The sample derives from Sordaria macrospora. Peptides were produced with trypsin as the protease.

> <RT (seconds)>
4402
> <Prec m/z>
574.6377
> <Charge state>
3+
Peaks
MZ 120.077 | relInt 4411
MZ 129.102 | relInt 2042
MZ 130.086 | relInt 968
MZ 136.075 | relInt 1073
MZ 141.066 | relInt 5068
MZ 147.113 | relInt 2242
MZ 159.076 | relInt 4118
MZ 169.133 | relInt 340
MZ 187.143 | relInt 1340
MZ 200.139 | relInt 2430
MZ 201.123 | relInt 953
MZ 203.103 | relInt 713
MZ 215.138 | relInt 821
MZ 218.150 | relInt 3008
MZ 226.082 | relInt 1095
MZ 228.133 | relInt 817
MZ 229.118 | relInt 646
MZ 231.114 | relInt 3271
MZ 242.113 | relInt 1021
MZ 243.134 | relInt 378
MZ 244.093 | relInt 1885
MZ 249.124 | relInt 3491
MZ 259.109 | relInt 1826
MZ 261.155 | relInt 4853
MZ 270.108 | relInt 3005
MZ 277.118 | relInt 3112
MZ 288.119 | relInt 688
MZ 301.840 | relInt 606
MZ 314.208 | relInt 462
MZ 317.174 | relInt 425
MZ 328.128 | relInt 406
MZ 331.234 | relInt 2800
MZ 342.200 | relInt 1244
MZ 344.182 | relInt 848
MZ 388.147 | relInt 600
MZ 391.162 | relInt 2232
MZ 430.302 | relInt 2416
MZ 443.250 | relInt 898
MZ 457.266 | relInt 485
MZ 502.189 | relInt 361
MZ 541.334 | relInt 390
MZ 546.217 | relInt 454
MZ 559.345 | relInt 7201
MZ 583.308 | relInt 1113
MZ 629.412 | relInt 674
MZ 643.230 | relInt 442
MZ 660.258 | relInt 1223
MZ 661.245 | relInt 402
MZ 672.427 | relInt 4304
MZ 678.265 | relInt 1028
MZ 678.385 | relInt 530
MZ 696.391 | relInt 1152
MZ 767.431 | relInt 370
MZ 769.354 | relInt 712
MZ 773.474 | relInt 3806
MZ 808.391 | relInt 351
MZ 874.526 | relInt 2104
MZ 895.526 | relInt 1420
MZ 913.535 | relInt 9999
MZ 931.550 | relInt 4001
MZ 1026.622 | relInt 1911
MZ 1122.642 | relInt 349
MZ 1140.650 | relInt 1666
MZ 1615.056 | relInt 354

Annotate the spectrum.
147.113: y1 +K, 218.150: y2 +A, 331.234: y3 +I, 430.302: y4 +V, 559.345: y5 +E, 672.427: y6 +I, 773.474: y7 +T, 874.526: y8 +T, 931.550: y9 +G, 159.076: b2 +GT, 288.119: b3 +E, 129.102: y1-H2O, 130.086: y1-NH3, 200.139: y2-H2O, 201.123: y2-NH3, 314.208: y3-NH3, 541.334: y5-H2O, 913.535: y9-H2O, 457.266: y9-H2O(2+), 1026.622: y10-H2O, 141.066: b2-H2O, 270.108: b3-H2O, 546.217: b5-H2O, 660.258: b6-H2O, 661.245: b6-NH3, 187.143: internal-TI-CO, 203.103: internal-TT, 215.138: internal-TI, 226.082: internal-EN-H2O, 228.133: internal-NL, 229.118: internal-EV, 243.134: internal-IE, 244.093: internal-EN, 249.124: internal-EF-CO, 259.109: internal-EF-H2O, 277.118: internal-EF, 342.200: internal-IEV, 344.182: internal-TIE, 391.162: internal-FEN, 443.250: internal-TIEV

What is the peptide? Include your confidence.
GTEFENLGTTIEVIAK 0.99

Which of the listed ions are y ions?
y1, y2, y3, y4, y5, y6, y7, y8 and y9.

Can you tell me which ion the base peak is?
m/z: 913.535 | Ion: y9-H2O | Description: the last 9 residues (GTTIEVIAK), charge 1+ after loss of water

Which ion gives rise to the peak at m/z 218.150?
Peak at m/z 218.150, assigned y2: the last 2 residues (AK), charge 1+.